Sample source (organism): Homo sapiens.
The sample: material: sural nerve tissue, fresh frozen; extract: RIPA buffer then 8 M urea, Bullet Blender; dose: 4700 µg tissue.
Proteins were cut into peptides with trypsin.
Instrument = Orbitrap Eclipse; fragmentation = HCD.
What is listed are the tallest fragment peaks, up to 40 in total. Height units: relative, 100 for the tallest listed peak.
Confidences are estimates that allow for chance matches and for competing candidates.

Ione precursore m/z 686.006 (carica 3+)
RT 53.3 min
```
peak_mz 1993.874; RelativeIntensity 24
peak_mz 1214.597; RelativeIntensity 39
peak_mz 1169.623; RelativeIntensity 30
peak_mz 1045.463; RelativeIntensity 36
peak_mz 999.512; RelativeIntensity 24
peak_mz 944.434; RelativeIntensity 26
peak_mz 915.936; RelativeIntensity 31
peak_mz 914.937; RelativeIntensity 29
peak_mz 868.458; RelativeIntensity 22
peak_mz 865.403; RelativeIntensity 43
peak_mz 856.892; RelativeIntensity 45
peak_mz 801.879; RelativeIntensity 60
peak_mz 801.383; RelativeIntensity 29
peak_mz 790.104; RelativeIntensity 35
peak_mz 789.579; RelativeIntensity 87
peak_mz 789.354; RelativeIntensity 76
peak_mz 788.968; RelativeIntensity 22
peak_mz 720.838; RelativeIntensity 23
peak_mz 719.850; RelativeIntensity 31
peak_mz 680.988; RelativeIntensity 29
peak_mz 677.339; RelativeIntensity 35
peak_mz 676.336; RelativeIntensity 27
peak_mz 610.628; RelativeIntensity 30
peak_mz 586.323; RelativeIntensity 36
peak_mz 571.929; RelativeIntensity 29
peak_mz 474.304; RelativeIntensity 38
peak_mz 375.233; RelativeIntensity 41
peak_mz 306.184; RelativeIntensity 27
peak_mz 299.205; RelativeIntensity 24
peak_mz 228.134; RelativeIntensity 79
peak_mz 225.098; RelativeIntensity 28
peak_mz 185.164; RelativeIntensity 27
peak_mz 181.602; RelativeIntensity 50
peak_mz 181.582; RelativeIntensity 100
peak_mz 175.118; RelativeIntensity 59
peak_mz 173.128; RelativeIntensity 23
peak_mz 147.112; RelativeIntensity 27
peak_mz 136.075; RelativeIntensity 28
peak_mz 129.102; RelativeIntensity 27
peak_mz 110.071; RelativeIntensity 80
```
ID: AGVVQYSHSQMQEHVSLR (very strong)
Modifications: none | Theoretical neutral mass: 2054.9956 Da | Neutral mass: 2054.996 Da | Specificity: one end was not made by the enzyme | Stretches of unproven order: A1-V3, S9-Q10, Q12-E13, S16-L17
Assigned peaks: 175.118 y1 +R, 375.233 y3 +SL, 474.304 y4 +V, 306.184 y5(2+) +H, 868.458 y7 +QE, 999.512 y8 +M, 1214.597 y10 +SQ, 676.336 y11(2+) +H, 719.850 y12(2+) +S, 801.383 y13(2+) +Y, 865.403 y14(2+) +Q, 914.937 y15(2+) +V, 228.134 b3 +AGV, 856.892 y14-NH3(2+), 225.098 int(SH), 110.071 imm H, 136.075 imm Y